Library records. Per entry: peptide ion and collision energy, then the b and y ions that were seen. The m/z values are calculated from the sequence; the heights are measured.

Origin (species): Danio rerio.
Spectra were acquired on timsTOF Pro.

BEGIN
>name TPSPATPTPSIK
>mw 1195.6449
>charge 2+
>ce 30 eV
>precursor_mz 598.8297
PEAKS
286.1397 ... 27 <b3>
347.2289 ... 30 <y3>
383.1925 ... 24 <b4>
444.2816 ... 82 <y4>
454.2296 ... 31 <b5>
545.3293 ... 37 <y5>
555.2773 ... 42 <b6>
642.3821 ... 64 <y6>
652.3301 ... 42 <b7>
743.4298 ... 46 <y7>
753.3777 ... 33 <b8>
814.4669 ... 48 <y8>
911.5197 ... 100 <y9>
937.4625 ... 8 <b10>
998.5517 ... 43 <y10>
1050.5466 ... 19 <b11>
1095.6045 ... 10 <y11>
END

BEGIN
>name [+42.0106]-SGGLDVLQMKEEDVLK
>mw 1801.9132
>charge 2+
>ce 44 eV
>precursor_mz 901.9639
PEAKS
244.0928 ... 100 <b3>
260.1969 ... 81 <y2>
357.1768 ... 76 <b4>
359.2653 ... 41 <y3>
472.2038 ... 39 <b5>
474.2922 ... 18 <y4>
571.2722 ... 31 <b6>
603.3348 ... 54 <y5>
684.3563 ... 31 <b7>
732.3774 ... 18 <y6>
812.4149 ... 16 <b8>
860.4724 ... 18 <y7>
943.4553 ... 8 <b9>
991.5129 ... 61 <y8>
1071.5503 ... 12 <b10>
1119.5714 ... 34 <y9>
1200.5929 ... 4 <b11>
1232.6555 ... 6 <y10>
1329.6355 ... 11 <b12>
1331.7239 ... 17 <y11>
1444.6625 ... 15 <b13>
1446.7509 ... 17 <y12>
END

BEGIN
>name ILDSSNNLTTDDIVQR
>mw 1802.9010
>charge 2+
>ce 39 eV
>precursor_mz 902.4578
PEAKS
227.1754 ... 37 <b2>
303.1775 ... 94 <y2>
342.2024 ... 48 <b3>
402.2459 ... 84 <y3>
429.2344 ... 70 <b4>
515.3300 ... 61 <y4>
516.2664 ... 45 <b5>
630.3093 ... 65 <b6>
630.3569 ... 78 <y5>
744.3522 ... 58 <b7>
745.3839 ... 35 <y6>
846.4316 ... 61 <y7>
857.4363 ... 47 <b8>
947.4792 ... 100 <y8>
958.4840 ... 11 <b9>
1060.5634 ... 29 <y9>
1174.5586 ... 10 <b11>
1174.6062 ... 12 <y10>
1288.6492 ... 31 <y11>
1289.5856 ... 11 <b12>
1375.6812 ... 36 <y12>
1462.7133 ... 10 <y13>
1577.7401 ... 37 <y14>
END

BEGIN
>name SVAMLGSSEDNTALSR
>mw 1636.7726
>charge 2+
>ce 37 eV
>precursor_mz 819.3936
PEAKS
258.1448 ... 96 <b3>
262.1510 ... 35 <y2>
375.2350 ... 61 <y3>
389.1853 ... 100 <b4>
446.2722 ... 9 <y4>
502.2694 ... 54 <b5>
547.3198 ... 26 <y5>
559.2908 ... 38 <b6>
646.3229 ... 22 <b7>
661.3628 ... 49 <y6>
733.3549 ... 30 <b8>
776.3897 ... 21 <y7>
905.4323 ... 9 <y8>
992.4644 ... 34 <y9>
1079.4963 ... 27 <y10>
1136.5178 ... 26 <y11>
1249.6019 ... 22 <y12>
1376.6362 ... 25 <b14>
1380.6423 ... 11 <y13>
END

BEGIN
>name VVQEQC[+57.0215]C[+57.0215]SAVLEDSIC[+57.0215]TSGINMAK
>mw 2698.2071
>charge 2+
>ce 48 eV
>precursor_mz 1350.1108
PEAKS
218.1499 ... 59 <y2>
327.2027 ... 62 <b3>
349.1904 ... 33 <y3>
456.2453 ... 66 <b4>
463.2333 ... 52 <y4>
576.3174 ... 24 <y5>
584.3038 ... 100 <b5>
633.3389 ... 52 <y6>
720.3709 ... 34 <y7>
744.3345 ... 11 <b6>
821.4186 ... 25 <y8>
904.3652 ... 12 <b7>
981.4492 ... 64 <y9>
991.3972 ... 38 <b8>
1062.4343 ... 25 <b9>
1094.5333 ... 25 <y10>
1161.5027 ... 33 <b10>
1181.5653 ... 29 <y11>
1274.5868 ... 11 <b11>
1296.5923 ... 11 <y12>
END

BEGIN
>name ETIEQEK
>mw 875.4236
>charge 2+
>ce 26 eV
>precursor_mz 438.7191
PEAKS
276.1554 ... 49 <y2>
344.1816 ... 33 <b3>
404.2140 ... 100 <y3>
473.2242 ... 22 <b4>
533.2566 ... 11 <y4>
601.2828 ... 10 <b5>
646.3406 ... 12 <y5>
747.3883 ... 38 <y6>
END

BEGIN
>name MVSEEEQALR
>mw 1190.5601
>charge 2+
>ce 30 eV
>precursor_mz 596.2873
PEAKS
231.1162 ... 8 <b2>
288.2030 ... 12 <y2>
318.1482 ... 13 <b3>
359.2401 ... 19 <y3>
447.1908 ... 6 <b4>
487.2987 ... 9 <y4>
576.2334 ... 12 <b5>
616.3413 ... 71 <y5>
705.2760 ... 9 <b6>
745.3839 ... 71 <y6>
833.3345 ... 3 <b7>
874.4265 ... 34 <y7>
961.4585 ... 100 <y8>
1060.5270 ... 2 <y9>
END

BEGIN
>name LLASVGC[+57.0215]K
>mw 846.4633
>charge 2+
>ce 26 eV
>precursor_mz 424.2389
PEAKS
227.1754 ... 4 <b2>
307.1435 ... 18 <y2>
364.1649 ... 51 <y3>
463.2333 ... 55 <y4>
550.2654 ... 40 <y5>
621.3025 ... 100 <y6>
734.3865 ... 29 <y7>
END

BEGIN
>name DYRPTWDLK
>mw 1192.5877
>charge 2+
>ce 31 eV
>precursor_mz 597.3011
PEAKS
260.1969 ... 100 <y2>
279.0975 ... 58 <b2>
375.2238 ... 59 <y3>
435.1987 ... 91 <b3>
561.3031 ... 36 <y4>
633.2991 ... 40 <b5>
662.3508 ... 23 <y5>
759.4036 ... 76 <y6>
819.3784 ... 43 <b6>
915.5047 ... 25 <y7>
934.4053 ... 44 <b7>
1047.4894 ... 32 <b8>
1078.5680 ... 22 <y8>
END

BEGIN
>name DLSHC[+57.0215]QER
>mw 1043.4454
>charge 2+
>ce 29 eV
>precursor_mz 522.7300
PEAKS
229.1183 ... 8 <b2>
304.1616 ... 9 <y2>
316.1503 ... 6 <b3>
432.2201 ... 28 <y3>
453.2092 ... 9 <b4>
592.2508 ... 100 <y4>
613.2399 ... 5 <b5>
729.3097 ... 64 <y5>
741.2985 ... 4 <b6>
816.3417 ... 87 <y6>
870.3411 ... 4 <b7>
929.4258 ... 1 <y7>
END

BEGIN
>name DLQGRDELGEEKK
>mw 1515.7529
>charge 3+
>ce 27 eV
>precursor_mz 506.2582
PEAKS
229.1183 ... 8 <b2>
275.2078 ... 13 <y2>
352.2029 ... 16 <y6(2+)>
357.1768 ... 2 <b3>
404.2504 ... 18 <y3>
407.6881 ... 9 <b7(2+)>
464.2302 ... 3 <b8(2+)>
474.2376 ... 10 <y8(2+)>
533.2930 ... 11 <y4>
552.2882 ... 11 <y9(2+)>
570.2994 ... 12 <b5>
580.7990 ... 100 <y10(2+)>
590.3144 ... 42 <y5>
644.8282 ... 35 <y11(2+)>
685.3264 ... 4 <b6>
685.8309 ... 7 <b12(2+)>
701.3702 ... 11 <y12(2+)>
703.3985 ... 13 <y6>
814.3690 ... 14 <b7>
832.4411 ... 5 <y7>
927.4531 ... 6 <b8>
947.4680 ... 2 <y8>
984.4745 ... 5 <b9>
1113.5171 ... 4 <b10>
END

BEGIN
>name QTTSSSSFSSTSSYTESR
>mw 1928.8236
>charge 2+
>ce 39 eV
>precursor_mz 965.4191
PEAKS
230.1135 ... 23 <b2>
262.1510 ... 48 <y2>
391.1936 ... 23 <y3>
418.1932 ... 49 <b4>
492.2412 ... 32 <y4>
505.2253 ... 20 <b5>
592.2573 ... 8 <b6>
655.3046 ... 39 <y5>
679.2893 ... 8 <b7>
742.3366 ... 31 <y6>
826.3577 ... 10 <b8>
829.3687 ... 100 <y7>
913.3898 ... 49 <b9>
930.4163 ... 35 <y8>
1017.4484 ... 8 <y9>
1104.4803 ... 10 <y10>
1251.5488 ... 21 <y11>
1338.5808 ... 10 <y12>
1425.6128 ... 9 <y13>
1512.6449 ... 21 <y14>
END